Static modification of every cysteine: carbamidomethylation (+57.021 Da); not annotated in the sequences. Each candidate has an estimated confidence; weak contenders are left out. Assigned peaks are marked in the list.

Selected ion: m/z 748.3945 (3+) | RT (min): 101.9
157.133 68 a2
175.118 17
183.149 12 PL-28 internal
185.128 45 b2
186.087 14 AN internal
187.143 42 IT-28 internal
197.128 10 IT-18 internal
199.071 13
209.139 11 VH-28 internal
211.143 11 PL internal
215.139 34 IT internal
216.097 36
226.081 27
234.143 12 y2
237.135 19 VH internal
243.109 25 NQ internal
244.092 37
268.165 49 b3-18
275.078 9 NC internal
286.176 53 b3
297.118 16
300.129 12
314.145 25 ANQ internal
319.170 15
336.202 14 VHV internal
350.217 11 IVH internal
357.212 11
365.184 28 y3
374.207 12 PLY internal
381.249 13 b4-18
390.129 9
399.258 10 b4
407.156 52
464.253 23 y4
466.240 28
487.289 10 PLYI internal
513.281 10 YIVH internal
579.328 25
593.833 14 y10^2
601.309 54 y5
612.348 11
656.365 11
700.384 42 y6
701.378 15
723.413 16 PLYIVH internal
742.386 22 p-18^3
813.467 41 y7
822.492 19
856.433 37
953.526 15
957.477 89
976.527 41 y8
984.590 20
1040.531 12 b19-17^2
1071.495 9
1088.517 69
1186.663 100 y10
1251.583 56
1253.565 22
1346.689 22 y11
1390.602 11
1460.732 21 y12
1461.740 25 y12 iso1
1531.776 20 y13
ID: AITLANQANCPLYIVHVMSK (99%)
Theoretical neutral mass: 2242.1602 Da | Error: +0.6 ppm | Share of listed intensity explained: 59% | Cleavages seen: 14 of 19 | Neutral mass: 2242.162 Da

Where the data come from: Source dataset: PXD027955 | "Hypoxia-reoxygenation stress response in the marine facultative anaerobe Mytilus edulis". The sample was sourced from Mytilus edulis. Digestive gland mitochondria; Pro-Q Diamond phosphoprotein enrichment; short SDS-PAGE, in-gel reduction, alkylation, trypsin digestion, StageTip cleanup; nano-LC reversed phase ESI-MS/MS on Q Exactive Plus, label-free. Experimental condition: material: digestive gland mitochondria; extract: phosphoprotein enrichment; treatment: hypoxia-reoxygenation (10 min anoxia, 15 min reoxygenation). Enzymatic digestion was performed using trypsin.